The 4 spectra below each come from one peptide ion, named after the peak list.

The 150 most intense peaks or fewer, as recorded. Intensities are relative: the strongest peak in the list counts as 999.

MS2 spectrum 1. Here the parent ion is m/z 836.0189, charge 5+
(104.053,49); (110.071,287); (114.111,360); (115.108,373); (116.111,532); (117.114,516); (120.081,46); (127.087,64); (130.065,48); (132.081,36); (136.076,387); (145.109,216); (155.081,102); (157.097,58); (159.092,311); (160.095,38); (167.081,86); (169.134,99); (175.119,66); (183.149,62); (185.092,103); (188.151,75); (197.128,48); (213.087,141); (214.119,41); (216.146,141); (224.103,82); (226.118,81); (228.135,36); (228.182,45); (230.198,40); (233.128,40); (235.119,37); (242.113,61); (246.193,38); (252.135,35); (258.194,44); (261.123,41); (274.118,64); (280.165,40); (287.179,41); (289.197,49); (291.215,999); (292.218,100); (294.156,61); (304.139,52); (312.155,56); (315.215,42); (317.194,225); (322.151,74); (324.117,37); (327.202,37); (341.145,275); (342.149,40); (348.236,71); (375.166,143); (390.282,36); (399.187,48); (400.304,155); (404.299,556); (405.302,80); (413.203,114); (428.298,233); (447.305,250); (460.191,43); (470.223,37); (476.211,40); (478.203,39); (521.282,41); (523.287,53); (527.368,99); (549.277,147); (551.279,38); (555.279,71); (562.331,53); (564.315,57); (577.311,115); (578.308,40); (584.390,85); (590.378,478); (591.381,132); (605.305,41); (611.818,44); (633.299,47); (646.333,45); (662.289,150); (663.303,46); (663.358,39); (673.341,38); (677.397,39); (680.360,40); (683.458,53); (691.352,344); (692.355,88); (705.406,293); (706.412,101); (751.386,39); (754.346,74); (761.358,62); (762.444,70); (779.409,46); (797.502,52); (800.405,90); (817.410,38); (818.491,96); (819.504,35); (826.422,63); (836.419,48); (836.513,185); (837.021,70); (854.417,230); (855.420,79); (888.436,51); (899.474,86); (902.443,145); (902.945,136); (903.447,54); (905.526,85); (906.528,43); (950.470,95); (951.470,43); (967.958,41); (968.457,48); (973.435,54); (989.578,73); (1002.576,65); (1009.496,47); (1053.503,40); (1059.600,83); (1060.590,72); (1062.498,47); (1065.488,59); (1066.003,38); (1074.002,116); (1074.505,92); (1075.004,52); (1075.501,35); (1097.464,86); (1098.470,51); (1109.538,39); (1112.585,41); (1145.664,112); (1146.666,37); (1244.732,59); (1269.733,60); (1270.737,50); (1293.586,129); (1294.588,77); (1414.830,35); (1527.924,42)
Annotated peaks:
ion	m/z
y(1) +K(itraq4)	291.22
y(2) +L	404.30
y(3) +W	590.38
y(4) +D	705.41
y(5) +L	818.49
y(6) +S	905.53
y(7) +P	1002.58
y(8) +G	1059.60
y(10) +PL	1269.73
b(1) +(itraq4)-A	216.15
b(2) +T	317.19
b(4) +PY	577.31
b(5) +N	691.35
b(6) +Y	854.42
b(15) 2+	902.44
b(16) 2+ +M	967.96
b(18) 2+ +PD	1074.00
y(3)-NH3 2+	287.18
y(19)-H2O 2+	1112.59
b(5)-H2O	673.34
b(18)-NH3 2+	1065.49
a(1)	188.15
a(2)	289.20
a(5)	663.36
a(6)	826.42
GP-CO internal	127.09
GP internal	155.08
PS-CO internal	157.10
PS-H2O internal	167.08
PV-CO internal	169.13
PS internal	185.09
PV internal	197.13
PD internal	213.09
GPS-H2O internal	224.10
PQ internal	226.12
PY-CO internal	233.13
HP internal	235.12
GPS internal	242.11
PY internal	261.12
PSH-H2O internal	304.14
PDV internal	312.16
PSH internal	322.15
PQD internal	341.15
PYN internal	375.17
DVPS internal	399.19
PSLD internal	413.20
TPYN internal	476.21
HPQD internal	478.20
PQDPL internal	551.28
PDVPSH internal	633.30
PSHPQD internal	662.29
imm. M	104.05
imm. H	110.07
imm. Y	136.08
imm. W	159.09
whole tag	145.11
reporter ion	114.11
reporter ion	115.11
reporter ion	116.11
reporter ion	117.11
imm. W M+1	160.10
y(1) M+1	292.22
PQD internal M+1	342.15
y(2) M+1	405.30
y(3) M+1	591.38
b(5) M+1	692.36
y(4) M+1	706.41
b(6) M+1	855.42
b(15) 2+ M+1	902.95
b(15) 2+ M+2	903.45
y(6) M+1	906.53
b(16) 2+ M+1	968.46
b(18) 2+ M+1	1074.51
b(18) 2+ M+2	1075.00
b(18) 2+ M+3	1075.50
y(10) M+1	1270.74
Ranking:
* (itraq4)-ATPYNYPVPVRDDGNMPDVPSHPQDPLGPSLDWLK(itraq4) [99%]
Calculated monoisotopic mass: 4175.0666 Da; Share of listed intensity explained: 70%; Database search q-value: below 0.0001; Order taken from the database: P3-Y4, P7-N15, P17-D18, V19-D25, P26-L27

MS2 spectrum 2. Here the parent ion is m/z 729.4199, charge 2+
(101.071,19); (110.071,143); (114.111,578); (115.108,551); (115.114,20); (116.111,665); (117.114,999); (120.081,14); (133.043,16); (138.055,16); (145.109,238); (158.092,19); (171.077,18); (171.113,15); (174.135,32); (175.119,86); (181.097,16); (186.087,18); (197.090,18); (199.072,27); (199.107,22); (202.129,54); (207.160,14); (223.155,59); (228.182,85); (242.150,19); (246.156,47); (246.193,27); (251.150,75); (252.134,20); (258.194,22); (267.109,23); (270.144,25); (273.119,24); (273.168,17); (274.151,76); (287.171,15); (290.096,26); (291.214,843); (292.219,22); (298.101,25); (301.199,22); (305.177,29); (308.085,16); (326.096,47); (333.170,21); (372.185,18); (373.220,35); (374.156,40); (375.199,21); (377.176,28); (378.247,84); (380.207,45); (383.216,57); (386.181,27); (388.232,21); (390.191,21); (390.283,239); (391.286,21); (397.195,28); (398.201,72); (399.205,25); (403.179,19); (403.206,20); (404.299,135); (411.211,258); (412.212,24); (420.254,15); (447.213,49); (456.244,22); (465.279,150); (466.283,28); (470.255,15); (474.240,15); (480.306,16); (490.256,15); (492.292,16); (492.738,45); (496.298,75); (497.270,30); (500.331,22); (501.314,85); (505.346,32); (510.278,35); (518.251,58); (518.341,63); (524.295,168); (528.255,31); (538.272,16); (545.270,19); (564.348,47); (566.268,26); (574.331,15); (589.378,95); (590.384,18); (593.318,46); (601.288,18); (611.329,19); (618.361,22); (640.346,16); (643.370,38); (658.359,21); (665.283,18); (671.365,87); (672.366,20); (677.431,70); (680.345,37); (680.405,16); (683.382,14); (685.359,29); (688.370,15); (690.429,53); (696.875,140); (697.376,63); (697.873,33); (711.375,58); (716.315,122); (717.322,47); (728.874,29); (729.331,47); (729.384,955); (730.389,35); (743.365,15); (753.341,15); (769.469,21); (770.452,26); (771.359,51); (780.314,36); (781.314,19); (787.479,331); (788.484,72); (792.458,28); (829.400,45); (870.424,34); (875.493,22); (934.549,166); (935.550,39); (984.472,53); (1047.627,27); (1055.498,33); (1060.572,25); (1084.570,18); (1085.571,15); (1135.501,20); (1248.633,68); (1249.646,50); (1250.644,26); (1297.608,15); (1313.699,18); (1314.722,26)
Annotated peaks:
ion	m/z
y(1) +K(itraq4)	291.21
y(2) +V	390.28
y(3) +Q	518.34
y(4) +A	589.38
y(5) +T	690.43
y(6) +P	787.48
y(7) +F	934.55
y(8) +L	1047.63
b(1) +(itraq4)-E	274.15
b(2) +H	411.21
b(3) +L	524.30
b(4) +F	671.37
y(3)-H2O	500.33
y(3)-NH3	501.31
y(6)-H2O	769.47
y(6)-NH3	770.45
a(1)	246.16
a(2)	383.22
a(3)	496.30
a(4)	643.37
PT-CO internal	171.11
PT-H2O internal	181.10
PT internal	199.11
HL-CO internal	223.16
HL internal	251.15
PTA-H2O internal	252.13
PTA internal	270.14
PTAQ internal	398.20
PTAQV internal	497.27
imm. Q	101.07
imm. H	110.07
imm. F	120.08
whole tag	145.11
reporter ion	114.11
reporter ion	115.11
reporter ion	115.11
reporter ion	116.11
reporter ion	117.11
y(1) M+1	292.22
y(2) M+1	391.29
PTAQ internal M+1	399.21
b(2) M+1	412.21
y(4) M+1	590.38
b(4) M+1	672.37
y(6) M+1	788.48
y(7) M+1	935.55
Ranking:
* (itraq4)-EHLFPTAQVK(itraq4) [99%]
Calculated monoisotopic mass: 1456.8282 Da; Share of listed intensity explained: 60%; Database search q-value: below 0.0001; Order taken from the database: none

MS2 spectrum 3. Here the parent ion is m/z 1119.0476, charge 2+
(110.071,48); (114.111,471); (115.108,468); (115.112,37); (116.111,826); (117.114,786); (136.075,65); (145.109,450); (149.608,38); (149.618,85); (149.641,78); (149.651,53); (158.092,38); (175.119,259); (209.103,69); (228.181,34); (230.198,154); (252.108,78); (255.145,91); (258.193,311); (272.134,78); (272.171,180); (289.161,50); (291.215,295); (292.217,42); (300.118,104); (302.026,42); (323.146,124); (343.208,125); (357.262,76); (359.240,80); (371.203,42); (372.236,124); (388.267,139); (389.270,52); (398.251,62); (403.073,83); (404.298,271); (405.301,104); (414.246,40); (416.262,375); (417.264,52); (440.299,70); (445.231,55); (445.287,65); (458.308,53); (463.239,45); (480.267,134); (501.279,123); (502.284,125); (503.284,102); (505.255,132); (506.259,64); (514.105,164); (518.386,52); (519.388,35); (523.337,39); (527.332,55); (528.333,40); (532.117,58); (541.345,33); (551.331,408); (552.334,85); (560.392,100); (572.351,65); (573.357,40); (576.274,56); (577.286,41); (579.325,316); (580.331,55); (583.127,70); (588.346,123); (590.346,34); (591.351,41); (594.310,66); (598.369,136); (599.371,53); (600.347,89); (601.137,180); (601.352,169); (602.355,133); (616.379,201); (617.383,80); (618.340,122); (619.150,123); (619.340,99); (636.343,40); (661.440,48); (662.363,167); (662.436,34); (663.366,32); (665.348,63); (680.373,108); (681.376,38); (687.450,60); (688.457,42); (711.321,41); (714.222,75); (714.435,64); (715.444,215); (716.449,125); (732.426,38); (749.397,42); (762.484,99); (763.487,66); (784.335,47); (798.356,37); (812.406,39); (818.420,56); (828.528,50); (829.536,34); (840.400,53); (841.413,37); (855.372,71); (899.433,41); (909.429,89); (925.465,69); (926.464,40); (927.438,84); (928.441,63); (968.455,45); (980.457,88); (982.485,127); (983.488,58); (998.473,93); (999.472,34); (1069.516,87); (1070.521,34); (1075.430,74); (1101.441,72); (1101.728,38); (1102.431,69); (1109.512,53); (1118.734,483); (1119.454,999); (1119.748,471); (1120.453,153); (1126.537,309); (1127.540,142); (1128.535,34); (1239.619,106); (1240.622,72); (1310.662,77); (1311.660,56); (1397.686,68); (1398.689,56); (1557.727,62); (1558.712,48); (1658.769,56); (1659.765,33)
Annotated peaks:
ion	m/z
y(1) +R	175.12
y(2) +P	272.17
y(3) +A	343.21
y(4) +H	480.27
y(5) +N	594.31
y(6) +A	665.35
y(8) +PY	925.47
y(9) +G	982.49
y(10) +S	1069.52
y(11) +G	1126.54
y(12) +I	1239.62
y(13) +A	1310.66
y(14) +S	1397.69
y(15) +C(cam)	1557.73
y(16) +T	1658.77
b(1) +(itraq4)-L	258.19
b(2) +T	359.24
b(3) +G	416.26
b(4) +Y	579.33
b(5) +T	680.37
b(6) +C(cam)	840.40
b(7) +S	927.44
b(8) +A	998.47
y(1)-NH3	158.09
y(2)-NH3	255.15
y(4)-NH3	463.24
y(5)-NH3	577.29
y(11)-NH3	1109.51
b(3)-H2O	398.25
b(5)-H2O	662.36
b(7)-H2O	909.43
b(8)-H2O	980.46
a(1)	230.20
a(3)	388.27
a(4)	551.33
a(6)	812.41
HA internal	209.10
NH internal	252.11
ANH internal	323.15
imm. H	110.07
imm. Y	136.08
whole tag	145.11
reporter ion	114.11
reporter ion	115.11
reporter ion	115.11
reporter ion	116.11
reporter ion	117.11
a(3) M+1	389.27
b(3) M+1	417.26
a(4) M+1	552.33
b(4) M+1	580.33
b(5)-H2O M+1	663.37
b(5) M+1	681.38
y(8) M+1	926.46
b(7) M+1	928.44
y(9) M+1	983.49
b(8) M+1	999.47
y(10) M+1	1070.52
y(11) M+1	1127.54
y(11) M+2	1128.54
y(12) M+1	1240.62
y(13) M+1	1311.66
y(14) M+1	1398.69
y(16) M+1	1659.77
Ranking:
* (itraq4)-LTGYTC(cam)SAIGSGPYANHAPR [99%]
Calculated monoisotopic mass: 2236.0817 Da; Share of listed intensity explained: 51%; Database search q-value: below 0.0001; Order taken from the database: P13-Y14

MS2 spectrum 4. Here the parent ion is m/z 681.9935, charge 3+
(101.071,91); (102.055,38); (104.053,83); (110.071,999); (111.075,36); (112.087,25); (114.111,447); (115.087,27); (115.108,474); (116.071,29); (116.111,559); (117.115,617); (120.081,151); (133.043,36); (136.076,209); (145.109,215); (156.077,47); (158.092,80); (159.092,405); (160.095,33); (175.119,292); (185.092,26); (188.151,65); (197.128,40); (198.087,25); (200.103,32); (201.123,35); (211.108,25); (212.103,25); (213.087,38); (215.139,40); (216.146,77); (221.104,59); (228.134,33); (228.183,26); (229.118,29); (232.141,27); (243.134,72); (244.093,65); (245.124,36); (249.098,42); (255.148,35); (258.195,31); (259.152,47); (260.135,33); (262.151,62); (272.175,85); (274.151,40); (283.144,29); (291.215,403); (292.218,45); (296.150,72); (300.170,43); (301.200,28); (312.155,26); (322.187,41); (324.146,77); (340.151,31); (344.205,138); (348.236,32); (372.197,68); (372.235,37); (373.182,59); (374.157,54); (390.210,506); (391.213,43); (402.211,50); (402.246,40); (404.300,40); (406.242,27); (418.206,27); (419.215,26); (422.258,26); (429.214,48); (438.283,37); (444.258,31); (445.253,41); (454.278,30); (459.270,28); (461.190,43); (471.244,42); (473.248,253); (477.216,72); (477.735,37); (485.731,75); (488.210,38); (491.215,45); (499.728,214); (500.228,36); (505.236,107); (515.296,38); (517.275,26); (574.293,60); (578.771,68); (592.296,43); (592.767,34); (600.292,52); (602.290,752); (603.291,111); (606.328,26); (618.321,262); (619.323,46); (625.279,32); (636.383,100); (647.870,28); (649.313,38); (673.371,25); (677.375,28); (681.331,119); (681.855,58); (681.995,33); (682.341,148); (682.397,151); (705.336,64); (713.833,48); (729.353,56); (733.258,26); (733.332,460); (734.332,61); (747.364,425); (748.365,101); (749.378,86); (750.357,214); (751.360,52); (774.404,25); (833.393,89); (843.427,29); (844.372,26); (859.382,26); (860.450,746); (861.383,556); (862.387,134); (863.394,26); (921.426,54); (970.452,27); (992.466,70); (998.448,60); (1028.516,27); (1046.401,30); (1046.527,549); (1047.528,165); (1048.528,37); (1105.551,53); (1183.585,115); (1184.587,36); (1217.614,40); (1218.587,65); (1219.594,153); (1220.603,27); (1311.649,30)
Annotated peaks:
ion	m/z
y(1) +R	175.12
y(2) +S	262.15
y(3) +Q	390.21
y(4) +D	505.24
y(5) +L	618.32
y(6) +E	747.36
y(7) +L	860.45
y(8) +W	1046.53
y(9) +H	1183.59
y(9) 2+	592.30
y(10) +Q	1311.65
b(1) +(itraq4)-A	216.15
b(2) +Q	344.21
b(3) +E	473.25
b(4) +E	602.29
b(5) +M	733.33
b(6) +Q	861.38
b(7) +H	998.45
b(7) 2+	499.73
b(8) 2+ +W	592.77
b(9) 2+ +L	649.31
b(10) 2+ +E	713.83
y(1)-NH3	158.09
y(2)-NH3	245.12
y(3)-H2O	372.20
y(3)-NH3	373.18
y(4)-NH3	488.21
y(6)-H2O	729.35
y(7)-NH3	843.43
y(8)-H2O	1028.52
b(7)-NH3 2+	491.22
a(1)	188.15
a(3)	445.25
a(4)	574.29
a(5)	705.34
a(6)	833.39
a(7)	970.45
p 3+	682.00
LD-CO internal	201.12
LE-CO internal	215.14
LD internal	229.12
LE internal	243.13
DQ internal	244.09
WL-CO internal	272.18
HW-CO internal	296.15
WL internal	300.17
HW internal	324.15
WLE internal	429.21
LELD internal	471.24
imm. Q	101.07
imm. E	102.06
imm. M	104.05
imm. H	110.07
imm. R-NH3	112.09
imm. W	159.09
whole tag	145.11
reporter ion	114.11
reporter ion	115.11
reporter ion	116.11
reporter ion	117.12
imm. H M+1	111.08
imm. W M+1	160.10
y(3) M+1	391.21
b(7) 2+ M+1	500.23
b(4) M+1	603.29
y(5) M+1	619.32
b(5) M+1	734.33
y(6) M+1	748.37
b(6) M+1	862.39
b(6) M+2	863.39
y(8) M+1	1047.53
y(8) M+2	1048.53
y(9) M+1	1184.59
Ranking:
* (itraq4)-AQEEMQHWLELDQSR [99%]
Calculated monoisotopic mass: 2042.9602 Da; Share of listed intensity explained: 74%; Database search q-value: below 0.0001; Order taken from the database: none

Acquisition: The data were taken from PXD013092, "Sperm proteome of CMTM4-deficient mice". The material is from Mus musculus. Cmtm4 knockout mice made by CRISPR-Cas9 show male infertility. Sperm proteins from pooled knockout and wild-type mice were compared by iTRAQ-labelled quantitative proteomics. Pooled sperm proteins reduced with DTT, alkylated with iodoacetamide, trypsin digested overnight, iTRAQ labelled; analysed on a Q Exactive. The sample: material: sperm; itraq mix: Cmtm4 knockout and wild type. The digesting enzyme was trypsin. The peptides were measured on Q Exactive.